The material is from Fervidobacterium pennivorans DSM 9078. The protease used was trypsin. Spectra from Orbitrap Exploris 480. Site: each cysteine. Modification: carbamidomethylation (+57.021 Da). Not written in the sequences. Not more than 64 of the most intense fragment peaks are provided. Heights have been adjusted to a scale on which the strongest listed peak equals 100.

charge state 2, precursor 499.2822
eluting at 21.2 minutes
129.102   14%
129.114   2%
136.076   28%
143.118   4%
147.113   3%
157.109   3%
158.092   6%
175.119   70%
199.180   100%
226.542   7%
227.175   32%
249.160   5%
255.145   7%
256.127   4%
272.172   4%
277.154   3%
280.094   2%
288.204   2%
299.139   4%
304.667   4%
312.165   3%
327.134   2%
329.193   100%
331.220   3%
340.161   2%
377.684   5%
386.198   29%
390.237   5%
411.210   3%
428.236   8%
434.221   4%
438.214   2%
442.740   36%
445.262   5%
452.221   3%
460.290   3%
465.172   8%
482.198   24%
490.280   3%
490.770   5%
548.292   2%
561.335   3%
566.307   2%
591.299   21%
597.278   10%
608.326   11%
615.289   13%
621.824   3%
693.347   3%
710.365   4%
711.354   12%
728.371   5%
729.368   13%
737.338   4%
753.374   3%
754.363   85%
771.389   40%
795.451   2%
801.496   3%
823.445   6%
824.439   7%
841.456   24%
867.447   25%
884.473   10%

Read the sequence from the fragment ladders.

Precursor: m/z 499.2822; charge: 2+; neutral mass: 996.550 Da.

The y ladder begins at 19.018 (water plus a proton) and is read from the C-terminus:
y1 175.119: +156.101 = R
y2 331.220: +156.101 = R
y3 445.262: +114.042 = N
y4 608.326: +163.064 = Y
y5 771.389: +163.063 = Y
y6 884.473: +113.084 = L/I
From the last y ion to the whole peptide (MH+): 113.08 = L/I

b fragments, read from the N-terminus, starting with one proton (1.007):
b2 227.175: +226.168 = a mass that would fit L/I + L/I
b3 390.237: +163.062 = Y
b? 823.445: +433.208 = residues not identified by this step
Gap from the last b ion to MH+ - H2O: 156.10 = R

Peptide matched to the spectrum: IIYYNRR, computed mass 996.550 Da. The masses do not tell L from I, so that choice is not read from the ladders.

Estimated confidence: near certain
Assigned peaks: 175.12 -> y1, 331.22 -> y2, 445.26 -> y3, 608.33 -> y4, 304.67 -> y4^2+, 771.39 -> y5, 386.20 -> y5^2+, 884.47 -> y6, 442.74 -> y6^2+, 227.18 -> b2, 390.24 -> b3, 823.45 -> b6, 157.11 -> y1-H2O, 158.09 -> y1-NH3, 428.24 -> y3-NH3, 591.30 -> y4-NH3, 754.36 -> y5-NH3, 377.68 -> y5-NH3^2+, 867.45 -> y6-NH3, 199.18 -> a2, 795.45 -> a6, 490.28 -> parent-H2O^2+, 490.77 -> parent-NH3^2+, 249.16 -> internal IY-CO, 277.15 -> internal IY, 299.14 -> internal YY-CO, 327.13 -> internal YY, 597.28 -> internal YYNR, 129.11 -> imm(R), 136.08 -> imm(Y)